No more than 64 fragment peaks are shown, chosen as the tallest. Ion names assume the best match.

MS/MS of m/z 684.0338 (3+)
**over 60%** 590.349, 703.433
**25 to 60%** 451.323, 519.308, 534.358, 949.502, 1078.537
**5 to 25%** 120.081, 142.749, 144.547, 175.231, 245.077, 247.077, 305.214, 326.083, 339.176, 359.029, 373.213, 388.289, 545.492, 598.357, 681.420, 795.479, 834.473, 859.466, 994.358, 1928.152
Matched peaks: {"451.323": "y1 +K[TMTpro]", "598.357": "y2 +M[Oxidation]", "373.213": "y3++ +F", "859.466": "y4 +N", "519.308": "b2 +[TMTpro]-VD", "590.349": "b3 +A", "703.433": "b4 +L", "834.473": "b5 +M", "949.502": "b6 +D", "1078.537": "b7 +E", "534.358": "y2-CH4SO", "245.077": "DE internal", "247.077": "MD internal", "120.081": "F immonium", "305.214": "tag ion"}
Proposed peptide: [TMTpro]-VDALMDEINFM[Oxidation]K[TMTpro] - secure, 99%
Modifications: a TMTpro tag on the N-terminus, oxidation on M11 and a TMTpro tag on K12
Elemental formula: C78[13C]14H150N16[15N]4O27S2
Monoisotopic mass: 2049.0772 Da
Error: +1.2 ppm
Explained intensity: 77%
Cleavages seen: 10 of 11
Source protein: Keratin, type II cytoskeletal 5 (KRT5, P13647)
Location: 293-304
Taxon: Homo sapiens
Measured neutral mass: 2049.080 Da
Residues the ladder does not order: V1-D2

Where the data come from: Biological source: Homo sapiens. Conditions of this sample: strain: HAP1; material: cells; genotype: MTHFD1 K56R; extract: BFP pulldown. The digesting enzyme was trypsin. The peptide ions were fragmented by HCD; the mass spectrometer was Orbitrap Fusion Lumos.